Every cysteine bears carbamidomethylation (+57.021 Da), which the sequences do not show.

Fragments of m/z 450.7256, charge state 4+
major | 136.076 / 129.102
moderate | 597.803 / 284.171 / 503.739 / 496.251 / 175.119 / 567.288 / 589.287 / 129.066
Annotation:
ion	m/z
internal GA	129.066
y1-H2O	129.102
imm. Y	136.076
y2	284.171
y4	496.251
y10++	503.739
b5	567.288
Peptide: GKAFYQVGAASHSPDHK
Estimated confidence: strong
Chemical formula: C80H118N24O24; Calculated mass: 1798.8751 Da; Backbone bonds with an ion: 4 of 16; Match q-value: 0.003; Taxon: Caulobacter vibrioides; Observed mass: 1798.873 Da

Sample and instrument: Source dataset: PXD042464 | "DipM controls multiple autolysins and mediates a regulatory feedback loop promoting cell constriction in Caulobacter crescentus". The biological material was derived from Caulobacter vibrioides. Recorded for this sample: strain: NA1000 derivative; material: cells; extract: anti-FLAG co-immunoprecipitation after formaldehyde crosslinking. Proteolytic enzyme: trypsin. Run on Q Exactive Plus, fragmented with HCD.